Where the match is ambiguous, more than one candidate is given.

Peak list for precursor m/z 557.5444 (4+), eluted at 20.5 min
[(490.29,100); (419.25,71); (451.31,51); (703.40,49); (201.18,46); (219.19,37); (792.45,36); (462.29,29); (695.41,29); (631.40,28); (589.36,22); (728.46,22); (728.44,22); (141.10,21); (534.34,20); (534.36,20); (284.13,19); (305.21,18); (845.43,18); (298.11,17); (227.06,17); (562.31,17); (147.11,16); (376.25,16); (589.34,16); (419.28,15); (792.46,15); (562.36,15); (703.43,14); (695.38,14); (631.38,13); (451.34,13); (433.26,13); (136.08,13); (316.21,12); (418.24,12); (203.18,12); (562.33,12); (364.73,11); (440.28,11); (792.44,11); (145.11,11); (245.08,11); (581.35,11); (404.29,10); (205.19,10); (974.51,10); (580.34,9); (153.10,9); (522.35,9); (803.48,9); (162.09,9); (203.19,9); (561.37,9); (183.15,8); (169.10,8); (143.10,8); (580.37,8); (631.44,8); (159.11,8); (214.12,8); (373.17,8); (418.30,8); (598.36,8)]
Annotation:
490.29: b2
419.25: b1
451.31: y1
703.40: b4
462.29: a2
695.41: y3
631.40: y3-CH4SO
589.36: b3
728.46: y4-CH4SO
534.36: y2-CH4SO
792.46: y4
581.35: y2-NH3
974.51: b7
580.34: y2-H2O
561.37: a3
598.36: y2
Proposed peptide: [iTRAQ8plex]-NAVNVGDEGGFAPPM[Oxidation]K[iTRAQ8plex]
Assignment confidence: near certain, 99%
PTMs: an iTRAQ 8-plex tag on the N-terminus, oxidation on M15 and an iTRAQ 8-plex tag on K16
Elemental formula: C83[13C]14H155N25[15N]2O30S
Precursor mass error: -3.6 ppm
Matched intensity: 41%
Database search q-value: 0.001
Protein: Enolase (eno, A0A097QRX4)
Residues: 201-216
Protein's organism: Thermococcus eurythermalis
Neutral mass: 2226.148 Da

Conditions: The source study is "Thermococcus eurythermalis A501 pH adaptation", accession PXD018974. Taxonomy: Thermococcus eurythermalis. Sample conditions: strain: A501; material: cells; medium: Thermococcales rich medium; time: mid-exponential phase; mixed conditions: pH 4, pH 7 (control), pH 9; genome: CP008887-CP008888. Digested with trypsin. Recorded on TripleTOF 5600.